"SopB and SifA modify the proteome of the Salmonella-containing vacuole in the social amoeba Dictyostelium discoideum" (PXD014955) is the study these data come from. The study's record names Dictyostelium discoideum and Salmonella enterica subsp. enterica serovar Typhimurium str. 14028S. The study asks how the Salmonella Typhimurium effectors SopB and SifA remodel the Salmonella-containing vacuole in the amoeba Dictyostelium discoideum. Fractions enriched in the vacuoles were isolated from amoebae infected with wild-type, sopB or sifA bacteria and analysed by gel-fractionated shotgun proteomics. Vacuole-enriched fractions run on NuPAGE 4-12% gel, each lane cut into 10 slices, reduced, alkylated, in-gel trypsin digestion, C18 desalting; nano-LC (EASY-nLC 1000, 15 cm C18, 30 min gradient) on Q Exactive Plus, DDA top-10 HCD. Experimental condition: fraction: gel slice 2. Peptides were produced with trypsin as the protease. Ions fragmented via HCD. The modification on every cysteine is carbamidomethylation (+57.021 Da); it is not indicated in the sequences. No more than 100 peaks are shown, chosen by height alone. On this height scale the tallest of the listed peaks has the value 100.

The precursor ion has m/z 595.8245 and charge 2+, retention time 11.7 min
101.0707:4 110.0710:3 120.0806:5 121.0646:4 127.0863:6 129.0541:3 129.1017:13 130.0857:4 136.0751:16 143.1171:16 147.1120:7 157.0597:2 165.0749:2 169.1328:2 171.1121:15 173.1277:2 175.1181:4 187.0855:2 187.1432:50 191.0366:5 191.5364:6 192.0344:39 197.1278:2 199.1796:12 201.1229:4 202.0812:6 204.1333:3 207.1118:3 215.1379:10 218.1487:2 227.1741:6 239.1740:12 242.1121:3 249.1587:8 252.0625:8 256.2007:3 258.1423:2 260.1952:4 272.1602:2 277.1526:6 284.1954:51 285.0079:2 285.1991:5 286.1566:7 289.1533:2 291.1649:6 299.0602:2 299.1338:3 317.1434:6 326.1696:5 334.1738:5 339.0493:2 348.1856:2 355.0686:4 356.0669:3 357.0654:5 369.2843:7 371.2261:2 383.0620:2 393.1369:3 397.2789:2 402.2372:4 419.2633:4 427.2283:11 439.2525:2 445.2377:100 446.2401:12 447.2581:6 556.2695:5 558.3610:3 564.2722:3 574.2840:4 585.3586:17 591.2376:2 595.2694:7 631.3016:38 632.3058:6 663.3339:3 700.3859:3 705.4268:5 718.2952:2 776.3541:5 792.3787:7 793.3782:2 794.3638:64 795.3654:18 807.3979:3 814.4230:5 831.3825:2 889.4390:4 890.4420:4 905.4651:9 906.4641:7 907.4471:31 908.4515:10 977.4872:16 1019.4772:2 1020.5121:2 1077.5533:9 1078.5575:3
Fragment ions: 129.1017 -> y1-H2O | 130.0857 -> y1-NH3 | 136.0751 -> Imm-Y | 143.1171 -> a2 | 147.1120 -> y1 | 171.1121 -> b2 | 199.1796 -> int(II-CO) | 202.0812 -> int(GSG) | 204.1333 -> y2 | 227.1741 -> int(II) | 242.1121 -> int(PGS) | 249.1587 -> int(IY-CO) | 256.2007 -> a3 | 277.1526 -> int(IY) | 284.1954 -> b3 | 285.1991 -> b3 isotope | 291.1649 -> y3 | 299.1338 -> int(PGSG) | 334.1738 -> int(IYG) | 348.1856 -> y4 | 369.2843 -> a4 | 397.2789 -> b4 | 427.2283 -> y5-H2O | 445.2377 -> y5 | 446.2401 -> y5 isotope | 447.2581 -> int(GIIY) | 556.2695 -> y6-H2O | 574.2840 -> y6 | 631.3016 -> y7 | 632.3058 -> y7 isotope | 776.3541 -> y8-H2O | 794.3638 -> y8 | 795.3654 -> y8 isotope | 889.4390 -> y9-H2O | 890.4420 -> y9-H2O isotope | 907.4471 -> y9 | 908.4515 -> y9 isotope | 1077.5533 -> y11 | 1078.5575 -> y11 isotope
Top candidate: IGIIYGEPGSGK (99%)
Elemental formula: C54H87N13O17
Bond coverage: 11 of 11
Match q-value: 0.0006
Taxon: Dictyostelium discoideum
Measured neutral mass: 1189.634 Da